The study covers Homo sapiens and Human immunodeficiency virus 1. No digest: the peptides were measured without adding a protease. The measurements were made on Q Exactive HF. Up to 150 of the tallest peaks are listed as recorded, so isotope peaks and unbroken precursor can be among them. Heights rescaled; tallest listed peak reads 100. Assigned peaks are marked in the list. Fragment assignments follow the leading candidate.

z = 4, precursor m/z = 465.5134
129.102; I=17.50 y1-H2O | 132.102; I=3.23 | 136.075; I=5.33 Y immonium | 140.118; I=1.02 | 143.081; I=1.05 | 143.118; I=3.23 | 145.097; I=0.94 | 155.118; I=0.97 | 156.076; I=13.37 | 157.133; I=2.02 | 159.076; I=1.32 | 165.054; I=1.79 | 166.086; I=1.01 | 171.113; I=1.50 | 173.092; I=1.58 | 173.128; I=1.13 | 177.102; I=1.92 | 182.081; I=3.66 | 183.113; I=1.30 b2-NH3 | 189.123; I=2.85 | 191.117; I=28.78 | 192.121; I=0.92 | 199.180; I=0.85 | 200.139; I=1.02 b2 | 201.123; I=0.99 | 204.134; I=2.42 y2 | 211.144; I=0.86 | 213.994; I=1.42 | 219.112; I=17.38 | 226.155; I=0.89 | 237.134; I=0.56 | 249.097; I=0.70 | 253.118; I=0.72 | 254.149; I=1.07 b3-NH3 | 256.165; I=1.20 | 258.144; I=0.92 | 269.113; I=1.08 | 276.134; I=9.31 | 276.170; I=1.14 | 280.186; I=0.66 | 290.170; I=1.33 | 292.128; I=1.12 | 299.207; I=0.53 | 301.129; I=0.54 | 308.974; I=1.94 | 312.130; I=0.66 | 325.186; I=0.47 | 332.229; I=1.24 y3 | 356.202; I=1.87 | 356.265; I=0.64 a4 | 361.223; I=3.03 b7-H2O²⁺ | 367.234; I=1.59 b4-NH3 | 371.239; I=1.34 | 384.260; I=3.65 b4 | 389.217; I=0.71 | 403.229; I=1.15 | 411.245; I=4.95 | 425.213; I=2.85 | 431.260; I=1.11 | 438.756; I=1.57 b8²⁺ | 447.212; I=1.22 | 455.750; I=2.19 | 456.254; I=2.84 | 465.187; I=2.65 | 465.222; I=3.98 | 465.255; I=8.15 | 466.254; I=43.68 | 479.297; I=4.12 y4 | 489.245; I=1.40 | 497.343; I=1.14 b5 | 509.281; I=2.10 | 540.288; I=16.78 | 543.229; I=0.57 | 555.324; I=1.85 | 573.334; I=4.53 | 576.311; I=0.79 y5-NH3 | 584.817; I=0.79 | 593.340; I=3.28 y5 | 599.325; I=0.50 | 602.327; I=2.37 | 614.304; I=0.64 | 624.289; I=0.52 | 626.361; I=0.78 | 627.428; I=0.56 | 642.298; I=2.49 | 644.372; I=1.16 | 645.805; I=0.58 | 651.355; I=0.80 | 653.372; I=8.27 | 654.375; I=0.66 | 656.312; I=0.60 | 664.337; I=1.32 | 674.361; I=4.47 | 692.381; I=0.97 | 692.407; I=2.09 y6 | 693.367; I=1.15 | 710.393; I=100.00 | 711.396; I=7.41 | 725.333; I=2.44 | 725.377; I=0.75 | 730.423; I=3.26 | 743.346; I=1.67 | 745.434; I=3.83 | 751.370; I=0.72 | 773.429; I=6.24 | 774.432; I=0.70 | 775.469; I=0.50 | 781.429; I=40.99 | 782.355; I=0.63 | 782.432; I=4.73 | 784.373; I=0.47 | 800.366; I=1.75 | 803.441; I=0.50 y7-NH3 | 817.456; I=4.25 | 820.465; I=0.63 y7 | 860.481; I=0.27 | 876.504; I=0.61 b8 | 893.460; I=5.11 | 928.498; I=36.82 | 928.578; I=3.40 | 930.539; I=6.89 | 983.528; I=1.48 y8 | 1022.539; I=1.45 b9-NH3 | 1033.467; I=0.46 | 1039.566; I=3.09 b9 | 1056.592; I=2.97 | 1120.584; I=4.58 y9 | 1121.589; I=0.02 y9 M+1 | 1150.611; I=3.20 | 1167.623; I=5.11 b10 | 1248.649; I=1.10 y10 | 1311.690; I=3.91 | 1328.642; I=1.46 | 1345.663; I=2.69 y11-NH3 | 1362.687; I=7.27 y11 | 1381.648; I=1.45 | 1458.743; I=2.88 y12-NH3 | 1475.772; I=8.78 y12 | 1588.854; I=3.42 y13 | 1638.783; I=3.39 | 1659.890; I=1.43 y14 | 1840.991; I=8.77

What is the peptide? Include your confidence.
KAALLNQHYQVNFKGK 0.99

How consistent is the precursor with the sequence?
m/z (calc) = 465.5126; error = +1.7 ppm.

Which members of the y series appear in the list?
y2, y3, y4, y5, y6, y7, y8, y9, y10, y11, y12, y13 and y14.

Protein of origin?
Bifunctional glutamate/proline--tRNA ligase (EPRS1, P07814, Homo sapiens), residues 216 to 231.

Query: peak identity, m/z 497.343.
Ion: b5. m/z: 497.343. Corresponds to the first 5 residues (KAALL), charge 1+.